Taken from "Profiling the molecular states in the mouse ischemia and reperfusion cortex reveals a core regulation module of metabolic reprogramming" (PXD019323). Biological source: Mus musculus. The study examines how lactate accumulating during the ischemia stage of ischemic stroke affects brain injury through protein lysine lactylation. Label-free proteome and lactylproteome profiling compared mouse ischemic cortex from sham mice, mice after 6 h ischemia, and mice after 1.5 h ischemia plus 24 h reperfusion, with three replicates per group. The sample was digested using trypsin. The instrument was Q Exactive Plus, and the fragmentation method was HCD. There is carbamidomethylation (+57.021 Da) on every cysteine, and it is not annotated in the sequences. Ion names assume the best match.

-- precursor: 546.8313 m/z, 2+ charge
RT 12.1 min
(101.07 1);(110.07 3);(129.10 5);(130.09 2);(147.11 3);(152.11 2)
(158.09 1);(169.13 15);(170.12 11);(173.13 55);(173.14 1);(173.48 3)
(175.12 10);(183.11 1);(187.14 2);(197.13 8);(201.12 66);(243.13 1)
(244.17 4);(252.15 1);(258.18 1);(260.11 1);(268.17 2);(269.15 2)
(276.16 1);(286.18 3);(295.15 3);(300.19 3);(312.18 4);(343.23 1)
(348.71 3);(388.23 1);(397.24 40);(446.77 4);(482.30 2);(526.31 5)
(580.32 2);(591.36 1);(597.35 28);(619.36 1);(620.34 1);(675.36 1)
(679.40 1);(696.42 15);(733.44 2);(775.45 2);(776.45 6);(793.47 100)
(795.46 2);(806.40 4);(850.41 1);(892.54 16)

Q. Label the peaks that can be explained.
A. y1 = 175.12 | y2 = 312.18 | y3 = 526.31 | y4 = 597.35 | y5 = 696.42 | y5 2+ = 348.71 | y6 = 793.47 | y7 = 892.54 | y7 2+ = 446.77 | b2 = 201.12 | b3 = 300.19 | y1-NH3 = 158.09 | y2-NH3 = 295.15 | y4-NH3 = 580.32 | y6-NH3 = 776.45 | b2-H2O = 183.11 | a2 = 173.13 | internal-VP-CO = 169.13 | internal-VP = 197.13 | internal-AK(hib)-CO = 258.18 | internal-PVA = 268.17 | internal-AK(hib) = 286.18 | internal-PVAK(hib) = 482.30 | immonium H = 110.07

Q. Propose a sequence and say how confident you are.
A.
* TVVPVAK(hib)HR 90%

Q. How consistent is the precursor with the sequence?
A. Compared with the calculated m/z (546.8298), the error amounts to +2.7 ppm.

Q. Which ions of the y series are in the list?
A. y1, y2, y3, y4, y5, y6 and y7.

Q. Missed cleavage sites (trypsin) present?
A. Count: 0.

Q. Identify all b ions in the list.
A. b2 and b3.